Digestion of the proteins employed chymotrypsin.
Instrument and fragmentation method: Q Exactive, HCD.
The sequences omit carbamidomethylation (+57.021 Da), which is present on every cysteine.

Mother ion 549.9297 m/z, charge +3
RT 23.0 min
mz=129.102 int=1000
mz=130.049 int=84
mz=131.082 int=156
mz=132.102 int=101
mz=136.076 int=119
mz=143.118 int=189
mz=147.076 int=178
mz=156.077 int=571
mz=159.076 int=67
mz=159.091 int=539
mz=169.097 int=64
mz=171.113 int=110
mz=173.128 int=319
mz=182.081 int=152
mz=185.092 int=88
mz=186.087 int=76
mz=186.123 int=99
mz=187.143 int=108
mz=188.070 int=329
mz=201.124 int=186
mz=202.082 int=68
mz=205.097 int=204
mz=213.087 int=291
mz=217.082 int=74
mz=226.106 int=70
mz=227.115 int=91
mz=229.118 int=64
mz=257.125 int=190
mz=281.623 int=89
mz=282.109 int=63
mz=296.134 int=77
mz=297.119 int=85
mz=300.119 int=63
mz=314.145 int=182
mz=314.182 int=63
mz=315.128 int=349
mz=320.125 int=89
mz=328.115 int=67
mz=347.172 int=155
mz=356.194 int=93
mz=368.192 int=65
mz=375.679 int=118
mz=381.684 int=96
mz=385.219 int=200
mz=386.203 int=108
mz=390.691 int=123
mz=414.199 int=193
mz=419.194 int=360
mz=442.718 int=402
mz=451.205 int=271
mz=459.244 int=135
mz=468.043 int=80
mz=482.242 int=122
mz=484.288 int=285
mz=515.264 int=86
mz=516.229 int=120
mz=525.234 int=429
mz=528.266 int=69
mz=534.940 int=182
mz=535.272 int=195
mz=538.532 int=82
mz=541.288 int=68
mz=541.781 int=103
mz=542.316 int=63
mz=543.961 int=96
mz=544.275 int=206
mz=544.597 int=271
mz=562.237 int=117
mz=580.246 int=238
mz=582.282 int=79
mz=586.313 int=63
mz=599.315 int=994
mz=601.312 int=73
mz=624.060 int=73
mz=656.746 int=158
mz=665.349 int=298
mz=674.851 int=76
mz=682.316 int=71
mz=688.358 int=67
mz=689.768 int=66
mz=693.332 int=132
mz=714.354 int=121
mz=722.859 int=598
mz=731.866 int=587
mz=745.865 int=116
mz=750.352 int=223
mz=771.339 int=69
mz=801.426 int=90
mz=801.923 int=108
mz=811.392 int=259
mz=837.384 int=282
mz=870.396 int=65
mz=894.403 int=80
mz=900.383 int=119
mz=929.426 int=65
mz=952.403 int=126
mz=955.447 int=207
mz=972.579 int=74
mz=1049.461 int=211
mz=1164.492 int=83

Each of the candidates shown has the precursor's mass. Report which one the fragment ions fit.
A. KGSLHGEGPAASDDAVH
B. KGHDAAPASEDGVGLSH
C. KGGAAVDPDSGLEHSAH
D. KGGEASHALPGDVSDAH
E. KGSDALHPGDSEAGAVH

Result: C, KGGAAVDPDSGLEHSAH.

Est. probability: 99%
Peaks accounted for:
- y1, 156.077
- y2, 227.115
- y3, 314.145
- y4, 451.205
- y4++, 226.106
- y5, 580.246
- y6, 693.332
- y6++, 347.172
- y7, 750.352
- y7++, 375.679
- y8, 837.384
- y8++, 419.194
- y9, 952.403
- y10, 1049.461
- y10++, 525.234
- y11, 1164.492
- b2, 186.123
- b4, 314.182
- b5, 385.219
- b6, 484.288
- b7, 599.315
- b9, 811.392
- b11, 955.447
- y3-H2O, 296.134
- y5-H2O, 562.237
- y5-H2O++, 281.623
- y10-H2O++, 516.229
- b2-NH3, 169.097
- b5-NH3, 368.192
- b7-NH3, 582.282
- int(GGA), 186.087
- int(GGAA), 257.125
- int(PDS-H2O), 282.109
- int(PDS), 300.119
- int(DPD), 328.115